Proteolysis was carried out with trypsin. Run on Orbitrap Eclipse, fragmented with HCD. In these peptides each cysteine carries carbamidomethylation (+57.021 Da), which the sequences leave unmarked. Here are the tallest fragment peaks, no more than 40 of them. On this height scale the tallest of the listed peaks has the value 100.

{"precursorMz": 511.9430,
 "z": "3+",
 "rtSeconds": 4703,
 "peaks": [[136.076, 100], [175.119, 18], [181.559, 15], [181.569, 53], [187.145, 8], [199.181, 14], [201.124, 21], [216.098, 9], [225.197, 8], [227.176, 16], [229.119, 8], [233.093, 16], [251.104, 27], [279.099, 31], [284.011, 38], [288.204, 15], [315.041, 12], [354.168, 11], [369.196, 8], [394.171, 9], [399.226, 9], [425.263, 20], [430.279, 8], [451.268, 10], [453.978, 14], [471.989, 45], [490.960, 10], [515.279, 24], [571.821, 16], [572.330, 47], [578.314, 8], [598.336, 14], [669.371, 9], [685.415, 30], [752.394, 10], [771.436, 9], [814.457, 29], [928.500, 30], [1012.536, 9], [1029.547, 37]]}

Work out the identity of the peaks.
[(175.119, "y1 +R"), (288.204, "y2 +L"), (425.263, "y3 +H"), (572.330, "y4 +F"), (685.415, "y5 +L"), (814.457, "y6 +E"), (928.500, "y7 +N"), (1029.547, "y8 +T"), (515.279, "y8++"), (571.821, "y9++ +L"), (279.099, "b2 +YD"), (251.104, "a2"), (199.181, "int(LL-CO)"), (201.124, "int(DL-CO)"), (216.098, "int(TN)"), (227.176, "int(LL)"), (229.119, "int(DL)"), (136.076, "Y immonium")]

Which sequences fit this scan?
YDLLTNELFHLR [confident, 99%]

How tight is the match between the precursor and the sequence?
By calculation the m/z is 511.9402, which means an error of +5.5 ppm.

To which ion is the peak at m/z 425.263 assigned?
The peak at m/z 425.263 is assigned to y3, which represents the last 3 residues (HLR), charge 1+.

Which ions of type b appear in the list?
b2.

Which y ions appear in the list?
y1, y2, y3, y4, y5, y6, y7, y8 and y9.